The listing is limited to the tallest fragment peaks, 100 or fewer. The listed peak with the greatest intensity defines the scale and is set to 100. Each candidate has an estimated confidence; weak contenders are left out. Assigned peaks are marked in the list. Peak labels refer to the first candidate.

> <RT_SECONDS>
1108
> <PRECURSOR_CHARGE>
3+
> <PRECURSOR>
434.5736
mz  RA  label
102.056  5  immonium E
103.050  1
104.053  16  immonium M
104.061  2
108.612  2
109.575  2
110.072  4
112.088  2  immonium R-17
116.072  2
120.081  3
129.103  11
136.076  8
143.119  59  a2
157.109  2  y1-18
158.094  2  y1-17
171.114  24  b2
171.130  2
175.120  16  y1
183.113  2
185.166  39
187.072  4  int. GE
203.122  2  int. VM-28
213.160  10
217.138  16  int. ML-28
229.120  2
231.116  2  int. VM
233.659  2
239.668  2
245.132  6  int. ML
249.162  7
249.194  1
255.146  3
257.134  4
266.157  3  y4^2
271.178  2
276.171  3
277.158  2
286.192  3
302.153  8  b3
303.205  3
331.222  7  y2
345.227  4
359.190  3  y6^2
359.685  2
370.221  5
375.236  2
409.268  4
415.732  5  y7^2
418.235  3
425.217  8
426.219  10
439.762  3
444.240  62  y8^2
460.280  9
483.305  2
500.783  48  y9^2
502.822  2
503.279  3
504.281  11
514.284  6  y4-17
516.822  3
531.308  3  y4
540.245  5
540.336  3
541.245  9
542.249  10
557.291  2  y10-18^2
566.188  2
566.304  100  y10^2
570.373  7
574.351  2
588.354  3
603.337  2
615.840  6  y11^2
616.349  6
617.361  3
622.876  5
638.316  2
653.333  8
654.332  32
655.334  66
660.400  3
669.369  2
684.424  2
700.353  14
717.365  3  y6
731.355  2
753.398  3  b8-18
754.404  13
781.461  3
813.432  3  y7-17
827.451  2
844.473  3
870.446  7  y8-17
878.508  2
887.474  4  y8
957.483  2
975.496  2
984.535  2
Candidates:
* AVMLGLGEAERR - firm, 99%
Calculated mass: 1300.6922 Da
Backbone bonds with an ion: 9 of 11
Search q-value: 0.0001
From protein: 4-hydroxybenzoate decarboxylase subunit C (DEACI_2493, A0A8S0WPC2)
Residues: 440-451
Taxon: Acididesulfobacillus acetoxydans
Residues the ladder does not order: G7-E8, A9-E10
Probably co-isolated: RVNLGETLDVGK, charge 3, m/z 434.25; its peaks: y3 (303.205); b3 (370.221); y4 (418.235); b4 (483.305); b6 (669.369)

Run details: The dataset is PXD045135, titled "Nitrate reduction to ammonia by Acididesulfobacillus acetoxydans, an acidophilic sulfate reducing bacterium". Origin (species): Acididesulfobacillus acetoxydans. Experimental condition: strain: DSM 29876; material: cells; medium: anoxic basal medium with glycerol and yeast extract; time: mid-exponential phase; treatment: sulfate as electron acceptor (20 mM sulfate). Cleaved with trypsin. Fragment spectra were generated by HCD and measured on Orbitrap Exploris 480.